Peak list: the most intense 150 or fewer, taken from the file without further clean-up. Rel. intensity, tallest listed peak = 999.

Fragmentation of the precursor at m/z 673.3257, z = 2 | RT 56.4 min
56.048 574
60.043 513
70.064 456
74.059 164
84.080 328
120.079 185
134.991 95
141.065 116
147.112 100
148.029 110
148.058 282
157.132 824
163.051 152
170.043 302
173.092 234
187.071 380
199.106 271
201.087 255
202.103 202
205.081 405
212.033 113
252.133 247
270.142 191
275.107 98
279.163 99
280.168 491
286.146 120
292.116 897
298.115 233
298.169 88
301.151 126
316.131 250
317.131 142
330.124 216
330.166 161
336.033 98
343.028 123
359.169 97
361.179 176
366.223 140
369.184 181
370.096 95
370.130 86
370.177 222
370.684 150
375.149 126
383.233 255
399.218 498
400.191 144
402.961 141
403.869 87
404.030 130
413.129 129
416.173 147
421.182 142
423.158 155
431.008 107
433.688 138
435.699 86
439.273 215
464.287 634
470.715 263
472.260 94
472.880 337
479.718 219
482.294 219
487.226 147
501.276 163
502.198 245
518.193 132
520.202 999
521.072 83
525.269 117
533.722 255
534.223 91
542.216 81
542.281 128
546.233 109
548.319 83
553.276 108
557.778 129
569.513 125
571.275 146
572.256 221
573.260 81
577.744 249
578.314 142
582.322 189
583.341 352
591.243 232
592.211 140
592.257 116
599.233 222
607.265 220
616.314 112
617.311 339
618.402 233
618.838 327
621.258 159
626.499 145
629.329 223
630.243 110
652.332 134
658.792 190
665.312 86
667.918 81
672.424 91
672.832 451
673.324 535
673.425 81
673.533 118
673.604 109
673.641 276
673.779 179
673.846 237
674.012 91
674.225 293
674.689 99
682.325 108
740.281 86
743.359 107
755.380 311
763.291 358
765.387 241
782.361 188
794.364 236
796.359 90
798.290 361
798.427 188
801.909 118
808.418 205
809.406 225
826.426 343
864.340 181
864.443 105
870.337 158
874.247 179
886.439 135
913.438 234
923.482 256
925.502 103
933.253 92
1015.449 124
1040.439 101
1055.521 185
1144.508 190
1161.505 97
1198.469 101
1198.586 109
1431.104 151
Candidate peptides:
1) ALPTVTGDAPMSGE	90%
Precursor error: +10.2 ppm | Protein: Tat pathway signal protein (HFX_1249, I3R402) | Protein positions: 419-432 | Species: Haloferax mediterranei | Order not shown by the fragments: A1-L2, P3-T4, G7-D8
Fragment matches:
60.043  Imm-S
70.064  Imm-P
74.059  Imm-T
148.058  y1
157.132  a2
187.071  y2-18
205.081  y2
292.116  y3
316.131  internal-PMS
383.233  b4
423.158  y4
464.287  b5-18
482.294  b5
502.198  y5-18
520.202  y5
571.275  internal-PTVTGD
583.341  b6
591.243  y6
755.380  b8
763.291  y8
798.427  a9
808.418  b9-18
826.426  b9
864.340  y9
923.482  b10
1161.505  y12
1198.586  b13

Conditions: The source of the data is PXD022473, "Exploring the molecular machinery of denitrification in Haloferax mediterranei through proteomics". The sample analysed here came from Haloferax mediterranei ATCC 33500. Recorded for this sample: strain: R-4 (ATCC 33500); material: membrane fraction (detergent micelles); genotype: wild type; treatment: anaerobic with 50 mM nitrate (denitrifying); time: 6 days anaerobic incubation; medium: 20% salt water with 0.5% yeast extract; extract: Triton X-100 solubilised membrane proteins; method: reversed-phase peptide LC, positive ESI QTOF, Auto MS/MS. For digestion, trypsin was used. Ions fragmented via CID.